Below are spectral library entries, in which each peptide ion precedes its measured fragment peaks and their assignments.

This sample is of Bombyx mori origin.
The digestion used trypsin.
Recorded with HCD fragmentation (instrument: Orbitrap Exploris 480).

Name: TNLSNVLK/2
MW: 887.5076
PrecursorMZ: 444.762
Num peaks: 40
101.071 106
110.071 98
115.087 93
120.081 322
129.066 211
129.103 394 y1-H2O
130.087 217 y1-NH3
136.076 132
147.113 424 y1
159.077 108
169.134 421
171.077 119
175.119 179
177.103 160
197.129 173
199.072 97 b2-NH3
202.083 94
213.088 122
216.098 369 b2
221.129 110
231.113 108
249.124 95
255.146 79
260.197 240 y2
261.091 82
272.172 76
299.103 999
301.152 158 int SNV
315.167 87 int NLS
328.166 127
359.029 99
414.238 132 int LSNV
472.289 155
473.307 113 y4
560.342 330 y5
600.349 158
673.427 311 y6
711.397 136
770.444 141 y7-NH3
787.470 98 y7
Certainty: almost certain, 99%

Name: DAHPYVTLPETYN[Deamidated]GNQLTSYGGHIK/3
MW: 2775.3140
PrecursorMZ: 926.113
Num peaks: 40
199.108 140 int PE-CO
227.103 396 int PE
237.124 110
260.198 122 y2
261.124 159 int PY
306.120 195 b3-H2O
310.140 377 int PET-H2O
324.131 881 b3
328.151 303 int PET
360.193 122 int PYV
443.231 131
461.242 140 int PYVT
504.319 134
511.301 349 y5
556.327 116
574.325 144 int PYVTL
584.247 168 b5
674.366 236 y6
683.316 388 b6
716.340 132
761.398 502 y7
766.354 371 b7-H2O
784.364 336 b7
853.424 117
862.444 999 y8
869.457 146 a8
879.438 715 b8-H2O
897.449 978 b8
940.448 171 y17++
975.528 558 y9
1103.589 140 y10
1123.544 275 b10
1206.582 237 b11-H2O
1217.632 135 y11
1224.592 159 b11
1274.655 230 y12
1372.657 155 y13-NH3
1389.680 615 y13
1552.743 167 y14
1879.888 157 y17
Certainty: almost certain, 98%

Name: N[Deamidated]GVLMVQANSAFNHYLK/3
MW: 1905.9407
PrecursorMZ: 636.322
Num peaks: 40
157.134 251
159.092 252
169.134 503
173.056 415 b2
175.120 320
185.165 242
199.181 999
203.122 686 int MV-CO
217.137 617
218.151 308
226.120 277
227.103 363
227.177 263
228.135 464 int VQ
231.118 201 int MV
244.130 690 a3
260.198 270 y2
272.125 940 b3
272.176 270
275.173 441
300.172 387
357.215 239 a4
359.176 255 int MVQ
385.211 278 b4
388.256 317
446.205 203
560.323 259 y4
638.317 412 y11-NH3++
674.368 203 y5
760.389 275
804.427 212
821.435 398 y6
873.448 525
892.470 394 y7
972.519 587
979.505 373 y8
1093.546 596 y9
1164.588 730 y10
1275.620 260 y11-NH3
1292.648 220 y11
Certainty: highly likely, 95%